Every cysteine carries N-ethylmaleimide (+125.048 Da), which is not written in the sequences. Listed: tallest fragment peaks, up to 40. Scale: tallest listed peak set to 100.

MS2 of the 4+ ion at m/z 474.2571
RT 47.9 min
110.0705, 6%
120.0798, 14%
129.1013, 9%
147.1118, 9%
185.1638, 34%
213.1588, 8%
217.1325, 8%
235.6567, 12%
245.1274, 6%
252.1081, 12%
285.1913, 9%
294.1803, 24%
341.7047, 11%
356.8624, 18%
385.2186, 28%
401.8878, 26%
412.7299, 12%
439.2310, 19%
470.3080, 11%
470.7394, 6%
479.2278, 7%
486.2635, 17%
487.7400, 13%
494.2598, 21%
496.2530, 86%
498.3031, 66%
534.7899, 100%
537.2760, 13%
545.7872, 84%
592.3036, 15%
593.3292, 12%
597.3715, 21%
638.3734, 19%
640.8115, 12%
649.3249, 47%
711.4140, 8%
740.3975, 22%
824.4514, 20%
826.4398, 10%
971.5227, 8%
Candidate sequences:
* IRDIVNDPFWHRPTK - 99%
Mods: none; Formula: C87H132N26O22; Calculated monoisotopic mass: 1893.0009 Da; Neutral mass: 1892.999 Da; Termini: one end was not made by the enzyme
Peaks accounted for: 110.0705 is imm H; 120.0798 is imm F; 129.1013 is y1-H2O+; 147.1118 is y1+; 185.1638 is int IV-CO; 213.1588 is int IV; 217.1325 is int PF-CO; 245.1274 is int PF; 356.8624 is y8+++; 385.2186 is b3+; 412.7299 is y6++; 470.3080 is a4+; 486.2635 is y7++; 498.3031 is b4+; 534.7899 is y8++; 592.3036 is y9++; 597.3715 is b5+; 638.3734 is y5+; 640.8115 is y10-NH3++; 649.3249 is y10++; 711.4140 is b6+; 824.4514 is y6+; 826.4398 is b7+; 971.5227 is y7+

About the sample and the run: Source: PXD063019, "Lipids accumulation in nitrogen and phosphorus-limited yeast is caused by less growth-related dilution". The study's record names Yarrowia lipolytica and Rhodotorula toruloides. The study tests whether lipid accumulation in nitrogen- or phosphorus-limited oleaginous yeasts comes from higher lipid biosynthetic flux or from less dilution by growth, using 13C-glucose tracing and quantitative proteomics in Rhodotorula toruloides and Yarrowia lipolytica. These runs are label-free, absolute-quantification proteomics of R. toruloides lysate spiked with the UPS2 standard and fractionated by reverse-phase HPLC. Sample details: strain: IFO0880; material: cells; method: label-free data-dependent acquisition, Orbitrap Fusion Lumos. The peptides result from digestion with trypsin. Fragment ions were generated by HCD.